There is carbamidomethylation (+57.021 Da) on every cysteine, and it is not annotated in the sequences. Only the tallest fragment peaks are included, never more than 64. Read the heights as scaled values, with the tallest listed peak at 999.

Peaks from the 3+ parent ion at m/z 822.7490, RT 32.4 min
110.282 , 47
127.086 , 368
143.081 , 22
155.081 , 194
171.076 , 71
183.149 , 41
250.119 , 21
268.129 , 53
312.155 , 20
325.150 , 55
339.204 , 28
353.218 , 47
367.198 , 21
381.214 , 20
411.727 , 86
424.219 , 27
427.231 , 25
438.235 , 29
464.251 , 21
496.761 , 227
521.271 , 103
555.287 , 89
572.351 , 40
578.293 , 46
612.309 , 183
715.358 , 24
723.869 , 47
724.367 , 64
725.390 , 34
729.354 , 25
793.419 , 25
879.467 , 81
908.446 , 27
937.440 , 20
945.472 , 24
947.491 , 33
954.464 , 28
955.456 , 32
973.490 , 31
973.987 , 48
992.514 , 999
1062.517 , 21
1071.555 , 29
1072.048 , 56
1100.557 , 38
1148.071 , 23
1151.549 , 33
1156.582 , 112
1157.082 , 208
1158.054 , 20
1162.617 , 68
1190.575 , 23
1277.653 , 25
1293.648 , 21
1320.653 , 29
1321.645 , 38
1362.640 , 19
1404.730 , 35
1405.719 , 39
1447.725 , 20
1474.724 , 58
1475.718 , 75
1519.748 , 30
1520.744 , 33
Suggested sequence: GPP[+15.9949]GPVGPSGKDGANGIP[+15.9949]GPIGP[+15.9949]P[+15.9949]GPR
Confidence: speculative, 35%
Other possibilities: GPP[+15.9949]GPVGPSGKDGANGIP[+15.9949]GPIGPP[+15.9949]GP[+15.9949]R [speculative, 35%]
Too few site-determining ions to place the modification firmly.
Observed mass: 2465.225 Da
Peak assignments for the leading candidate:
mz,ion
555.287,y5
612.309,y6
725.390,y7
411.727,y8(2+)
879.467,y9
992.514,y10
496.761,y10(2+)
1162.617,y12
1404.730,y15
1519.748,y16
973.490,y21(2+)
1071.555,y23(2+)
1156.582,y25(2+)
155.081,b2
268.129,b3
325.150,b4
521.271,b6
578.293,b7
947.491,b11
1062.517,b12
1190.575,b14
1474.724,b17
1148.071,y25-NH3(2+)
250.119,b3-H2O
729.354,b17-NH3(2+)
127.086,a2
143.081,internal P[+15.9949]G-CO
171.076,internal P[+15.9949]G
367.198,internal P[+15.9949]GPV
381.214,internal IP[+15.9949]GP
424.219,internal P[+15.9949]GPVG
438.235,internal PVGPS
464.251,internal PP[+15.9949]GPV
973.987,y21(2+) iso1
1072.048,y23(2+) iso1
1157.082,y25(2+) iso1
1475.718,b17 iso1
1520.744,y16 iso1

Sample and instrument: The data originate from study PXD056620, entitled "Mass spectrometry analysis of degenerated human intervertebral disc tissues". The sample material stems from Homo sapiens. Recorded for this sample: material: intervertebral disc; clinical group: degenerative disc disease. The enzyme used for digestion was trypsin. Recorded with HCD fragmentation (instrument: Q Exactive HF).